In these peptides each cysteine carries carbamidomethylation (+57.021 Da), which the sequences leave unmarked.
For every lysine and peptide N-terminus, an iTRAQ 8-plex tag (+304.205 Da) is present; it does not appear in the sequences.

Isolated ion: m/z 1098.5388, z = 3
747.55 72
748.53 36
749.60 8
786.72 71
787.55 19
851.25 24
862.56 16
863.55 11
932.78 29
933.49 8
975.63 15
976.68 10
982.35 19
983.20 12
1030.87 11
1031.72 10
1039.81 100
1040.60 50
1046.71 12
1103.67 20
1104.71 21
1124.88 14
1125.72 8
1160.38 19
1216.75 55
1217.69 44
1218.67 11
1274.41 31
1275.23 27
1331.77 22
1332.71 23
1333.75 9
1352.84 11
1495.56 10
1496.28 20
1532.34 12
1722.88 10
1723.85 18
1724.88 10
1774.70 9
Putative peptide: NCGSFTREEADEYVDIGALN[Deamidated]GVFVLGR (prob. 90%)
Mods: deamidation on N20
Elemental formula: C136[13C]7H221N38[15N]O48S
Precursor error: -1.0 ppm
Intensity explained: 68%
Cleavages seen: 10 of 26
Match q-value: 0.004
Source protein: ATP-citrate synthase (Acly, P16638)
Fragment matches: y7 at 747.55, y7 isotope at 748.53, b11^2 at 786.72, b12^2 at 851.25, y8 at 862.56, b13^2 at 932.78, y9 at 975.63, y9 isotope at 976.68, b14^2 at 982.35, b15^2 at 1039.81, y10 at 1046.71, y11 at 1103.67, b17^2 at 1124.88, b18^2 at 1160.38, y12 at 1216.75, y12 isotope at 1217.69, b20^2 at 1274.41, y13 at 1331.77, y13 isotope at 1332.71, y16 at 1722.88

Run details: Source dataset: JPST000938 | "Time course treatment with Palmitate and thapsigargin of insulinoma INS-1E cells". Sample: Rattus rattus. Recorded for this sample: material: INS-1E insulinoma cells; strain: INS-1E. Protein digestion was performed with trypsin. Spectra were recorded on LTQ Orbitrap Velos using CID fragmentation. Fragment m/z values are accurate only to about 0.5.